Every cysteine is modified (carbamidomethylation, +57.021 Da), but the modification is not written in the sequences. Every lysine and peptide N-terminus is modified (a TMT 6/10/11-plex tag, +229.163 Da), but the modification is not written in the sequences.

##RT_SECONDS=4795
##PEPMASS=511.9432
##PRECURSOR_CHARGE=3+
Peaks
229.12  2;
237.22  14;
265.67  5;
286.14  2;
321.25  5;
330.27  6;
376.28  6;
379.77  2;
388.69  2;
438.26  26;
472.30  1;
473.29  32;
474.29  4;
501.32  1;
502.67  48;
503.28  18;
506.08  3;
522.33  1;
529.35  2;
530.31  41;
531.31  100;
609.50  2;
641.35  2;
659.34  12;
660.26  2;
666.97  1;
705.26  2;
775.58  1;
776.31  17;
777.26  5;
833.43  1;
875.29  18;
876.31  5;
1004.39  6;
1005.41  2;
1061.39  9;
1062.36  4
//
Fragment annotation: 875.29 y8, 438.26 y8(2+), 1061.39 y9 +W, 531.31 y9(2+), 473.29 b2 +QD, 659.34 b3 +W, 641.35 b3-H2O, 506.08 precursor-H2O(3+), 474.29 b2+i, 876.31 y8+i
Shortlist:
- QDWTNSTIALR 45%
Neutral mass: 1532.808 Da

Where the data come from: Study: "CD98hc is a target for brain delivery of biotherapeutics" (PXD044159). The sample was prepared from Homo sapiens. Enzyme used for proteolysis: trypsin. Instrument: Orbitrap Fusion (fragmentation by CID). Fragment masses are of low resolution, good to about 0.5 m/z.